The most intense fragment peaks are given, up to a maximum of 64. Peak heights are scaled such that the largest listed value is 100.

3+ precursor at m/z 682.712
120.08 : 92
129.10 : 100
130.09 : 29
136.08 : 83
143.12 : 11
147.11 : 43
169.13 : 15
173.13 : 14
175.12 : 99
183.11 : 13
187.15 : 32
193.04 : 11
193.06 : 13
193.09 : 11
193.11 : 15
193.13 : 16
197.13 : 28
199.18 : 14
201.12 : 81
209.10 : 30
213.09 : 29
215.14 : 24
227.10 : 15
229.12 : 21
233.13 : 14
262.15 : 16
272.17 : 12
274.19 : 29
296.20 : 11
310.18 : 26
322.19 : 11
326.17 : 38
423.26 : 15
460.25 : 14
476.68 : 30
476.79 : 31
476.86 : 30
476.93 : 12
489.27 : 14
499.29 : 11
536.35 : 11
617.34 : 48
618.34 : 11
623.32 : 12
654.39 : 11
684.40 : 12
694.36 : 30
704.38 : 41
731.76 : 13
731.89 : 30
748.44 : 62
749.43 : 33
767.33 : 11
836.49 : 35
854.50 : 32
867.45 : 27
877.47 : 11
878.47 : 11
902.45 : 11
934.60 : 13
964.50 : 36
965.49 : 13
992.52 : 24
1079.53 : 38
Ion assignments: 147.11 = y1, 310.18 = y2, 423.26 = y3, 536.35 = y4, 748.44 = y6, 877.47 = y7, 1079.53 = y9, 229.12 = b2, 654.39 = b6, 854.50 = b8, 129.10 = y1-H2O, 130.09 = y1-NH3, 836.49 = b8-H2O, 201.12 = a2, 296.20 = int PVV, 326.17 = int PDI, 136.08 = imm(Y), 878.47 = y7 iso1
Ranked matches:
1) DLTKPVVTISDEPDILYK: 0.98
Elemental formula: C93H152N20O31; Monoisotopic mass: 2045.0932 Da; Explained intensity: 38%; Bond coverage: 10 of 17; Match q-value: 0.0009; Protein match: Small ribosomal subunit protein uS10m (MRPS10, P82664); Location: 57-74; Organism: Homo sapiens

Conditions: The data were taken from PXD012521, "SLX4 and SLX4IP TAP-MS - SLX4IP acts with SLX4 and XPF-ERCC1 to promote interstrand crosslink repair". The sample originates from Homo sapiens. The sample: strain: HEK293T; material: cells; genotype: stable expression of C-terminal SFB-tagged SLX4IP; treatment: untreated; extract: tandem affinity purification (streptavidin and S-protein beads). Protease used: trypsin. Mass spectrometer Q Exactive, fragmentation HCD.